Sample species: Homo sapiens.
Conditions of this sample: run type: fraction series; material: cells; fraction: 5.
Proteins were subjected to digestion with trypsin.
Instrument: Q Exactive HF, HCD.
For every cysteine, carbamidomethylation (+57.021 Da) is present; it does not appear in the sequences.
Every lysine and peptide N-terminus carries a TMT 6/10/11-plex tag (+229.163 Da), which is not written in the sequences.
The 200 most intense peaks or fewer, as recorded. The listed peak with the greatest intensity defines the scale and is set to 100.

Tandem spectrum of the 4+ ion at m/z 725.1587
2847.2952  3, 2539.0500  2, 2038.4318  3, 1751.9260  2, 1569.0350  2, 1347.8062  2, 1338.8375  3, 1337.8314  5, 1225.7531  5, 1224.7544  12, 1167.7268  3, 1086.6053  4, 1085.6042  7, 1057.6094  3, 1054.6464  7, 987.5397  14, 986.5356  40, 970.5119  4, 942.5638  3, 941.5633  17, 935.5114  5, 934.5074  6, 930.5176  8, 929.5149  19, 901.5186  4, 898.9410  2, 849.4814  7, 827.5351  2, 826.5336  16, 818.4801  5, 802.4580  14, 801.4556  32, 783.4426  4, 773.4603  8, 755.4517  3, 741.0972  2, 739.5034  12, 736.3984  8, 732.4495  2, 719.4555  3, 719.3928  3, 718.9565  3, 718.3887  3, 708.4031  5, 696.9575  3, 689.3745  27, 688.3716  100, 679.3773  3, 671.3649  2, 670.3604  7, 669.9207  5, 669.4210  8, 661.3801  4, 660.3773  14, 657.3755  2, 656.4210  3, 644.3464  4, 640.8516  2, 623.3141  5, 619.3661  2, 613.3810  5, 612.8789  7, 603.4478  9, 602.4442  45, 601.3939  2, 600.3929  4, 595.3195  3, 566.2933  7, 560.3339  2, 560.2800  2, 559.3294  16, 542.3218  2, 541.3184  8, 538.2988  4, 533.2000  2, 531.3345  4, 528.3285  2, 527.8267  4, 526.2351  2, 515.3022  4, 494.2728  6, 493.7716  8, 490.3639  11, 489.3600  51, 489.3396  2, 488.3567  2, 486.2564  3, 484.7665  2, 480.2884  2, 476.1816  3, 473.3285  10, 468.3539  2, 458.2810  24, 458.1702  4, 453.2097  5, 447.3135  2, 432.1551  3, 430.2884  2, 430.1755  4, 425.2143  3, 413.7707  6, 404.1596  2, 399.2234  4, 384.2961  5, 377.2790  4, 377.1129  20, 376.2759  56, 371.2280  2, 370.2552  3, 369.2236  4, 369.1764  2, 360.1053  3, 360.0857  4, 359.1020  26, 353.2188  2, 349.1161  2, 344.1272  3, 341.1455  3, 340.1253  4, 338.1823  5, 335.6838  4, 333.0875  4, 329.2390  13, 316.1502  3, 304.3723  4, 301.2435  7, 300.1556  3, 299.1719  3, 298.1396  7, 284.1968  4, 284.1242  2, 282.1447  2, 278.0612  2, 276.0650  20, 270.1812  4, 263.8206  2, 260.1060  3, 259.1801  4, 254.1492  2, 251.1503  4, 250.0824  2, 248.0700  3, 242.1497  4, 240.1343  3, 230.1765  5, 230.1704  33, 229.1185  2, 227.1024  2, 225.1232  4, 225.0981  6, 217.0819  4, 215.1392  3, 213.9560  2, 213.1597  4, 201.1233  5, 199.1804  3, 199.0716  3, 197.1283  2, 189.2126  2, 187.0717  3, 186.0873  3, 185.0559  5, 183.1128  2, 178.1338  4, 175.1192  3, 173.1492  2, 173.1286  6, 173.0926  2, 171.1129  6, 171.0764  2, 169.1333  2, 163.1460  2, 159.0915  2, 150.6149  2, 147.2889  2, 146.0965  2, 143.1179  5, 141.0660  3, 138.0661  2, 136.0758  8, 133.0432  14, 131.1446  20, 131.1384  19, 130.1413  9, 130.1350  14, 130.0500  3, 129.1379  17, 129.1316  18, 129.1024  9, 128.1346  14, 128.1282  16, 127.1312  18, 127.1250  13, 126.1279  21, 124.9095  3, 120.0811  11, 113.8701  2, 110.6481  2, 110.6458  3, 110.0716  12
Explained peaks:
376.2759 → y1
489.3600 → y2
602.4442 → y3
739.5034 → y4
370.2552 → y4^2
826.5336 → y5
413.7707 → y5^2
941.5633 → y6
1054.6464 → y7
527.8267 → y7^2
1167.7268 → y8
1224.7544 → y9
612.8789 → y9^2
1337.8314 → y10
669.4210 → y10^2
718.9565 → y11^2
329.2390 → b1
458.2810 → b2
559.3294 → b3
688.3716 → b4
801.4556 → b5
929.5149 → b6
986.5356 → b7
1085.6042 → b8
818.4801 → y13-NH3^2
541.3184 → b3-H2O
670.3604 → b4-H2O
783.4426 → b5-H2O
301.2435 → a1
430.2884 → a2
531.3345 → a3
660.3773 → a4
773.4603 → a5
901.5186 → a6
1057.6094 → a8
143.1179 → int. LG-CO
171.1129 → int. LG
173.1286 → int. TV-CO
183.1128 → int. TV-H2O
186.0873 → int. QG
199.0716 → int. DT-H2O
201.1233 → int. TV
213.1597 → int. VL
217.0819 → int. DT
225.0981 → int. SH
229.1185 → int. LD
242.1497 → int. LQ
248.0700 → int. CD-CO
251.1503 → int. HL
260.1060 → int. VC
270.1812 → int. VLG
276.0650 → int. CD
284.1968 → int. LGL
298.1396 → int. DTV-H2O
299.1719 → int. LQG
316.1502 → int. DTV
338.1823 → int. SHL
340.1253 → int. DSH
359.1020 → int. CDT-H2O
371.2280 → int. TVLG
377.1129 → int. CDT
399.2234 → int. GLLD
432.1551 → int. GVCD
453.2097 → int. LDSH
476.1816 → int. VCDT
110.0716 → imm(H)
133.0432 → imm(C(cam))
230.1704 → tag ion
126.1279 → reporter ion
127.1250 → reporter ion
127.1312 → reporter ion
128.1282 → reporter ion
128.1346 → reporter ion
129.1316 → reporter ion
129.1379 → reporter ion
130.1350 → reporter ion
130.1413 → reporter ion
131.1384 → reporter ion
131.1446 → reporter ion
360.1053 → int. CDT-H2O isotope
377.2790 → y1 isotope
490.3639 → y2 isotope
528.3285 → y7^2 isotope
542.3218 → b3-H2O isotope
560.3339 → b3 isotope
603.4478 → y3 isotope
613.3810 → y9^2 isotope
661.3801 → a4 isotope
669.9207 → y10^2 isotope
671.3649 → b4-H2O isotope
689.3745 → b4 isotope
719.4555 → y11^2 isotope
802.4580 → b5 isotope
827.5351 → y5 isotope
930.5176 → b6 isotope
942.5638 → y6 isotope
987.5397 → b7 isotope
1086.6053 → b8 isotope
1225.7531 → y9 isotope
1338.8375 → y10 isotope
Proposed sequence: VETELQGVCDTVLGLLDSHLIK (0.99)
Modified residues: only the fixed ones
Formula: C122[13C]8H219N29[15N]2O40S
Precursor error: +2.5 ppm
Share of listed intensity explained: 77%
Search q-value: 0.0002
Protein: 14-3-3 protein sigma (SFN, P31947)
Stretches of unproven order: C9-T11